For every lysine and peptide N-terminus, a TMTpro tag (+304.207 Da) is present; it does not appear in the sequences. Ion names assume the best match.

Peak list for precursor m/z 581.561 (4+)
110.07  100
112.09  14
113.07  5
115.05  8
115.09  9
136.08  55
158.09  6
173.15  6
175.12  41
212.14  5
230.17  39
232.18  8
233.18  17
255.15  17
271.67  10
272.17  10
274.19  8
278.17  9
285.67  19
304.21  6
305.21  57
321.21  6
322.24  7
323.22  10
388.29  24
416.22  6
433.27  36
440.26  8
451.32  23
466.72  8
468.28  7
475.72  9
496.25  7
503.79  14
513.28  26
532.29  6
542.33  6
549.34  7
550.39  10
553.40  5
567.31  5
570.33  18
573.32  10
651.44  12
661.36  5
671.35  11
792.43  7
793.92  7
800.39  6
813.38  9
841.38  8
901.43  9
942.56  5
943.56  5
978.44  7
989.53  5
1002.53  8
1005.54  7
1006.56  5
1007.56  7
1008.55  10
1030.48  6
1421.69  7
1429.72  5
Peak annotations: 110.07 is Imm-H | 112.09 is Imm-R-NH3 | 136.08 is Imm-Y | 158.09 is y(1)-NH3 | 175.12 is y(1) | 255.15 is y(2)-NH3 | 272.17 is y(2) | 285.67 is b(2)^2 | 305.21 is intact tag | 416.22 is y(4) | 433.27 is b(1) | 496.25 is y(5)-NH3 | 513.28 is y(5) | 542.33 is a(2) | 570.33 is b(2) | 671.35 is y(7) | 800.39 is y(8) | 901.43 is y(9) | 1030.48 is y(10)
First choice: QHYQKETESAPGSPR
Confidence in the match: very high, 99%
Elemental formula: C88[13C]14H161N25[15N]4O32
Theoretical neutral mass: 2322.2214 Da
Bond coverage: 10 of 14
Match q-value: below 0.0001
Organism: Homo sapiens
Order not fixed by the main ion series: Y3-K5, S9-A10, G12-S13

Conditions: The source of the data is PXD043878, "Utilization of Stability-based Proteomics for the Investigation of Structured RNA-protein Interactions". Organism(s): Homo sapiens. Sample details: strain: LNCaP; material: nuclear lysate. The digestion used trypsin. The mass spectrometer used was Orbitrap Exploris 480, with HCD as the fragmentation method.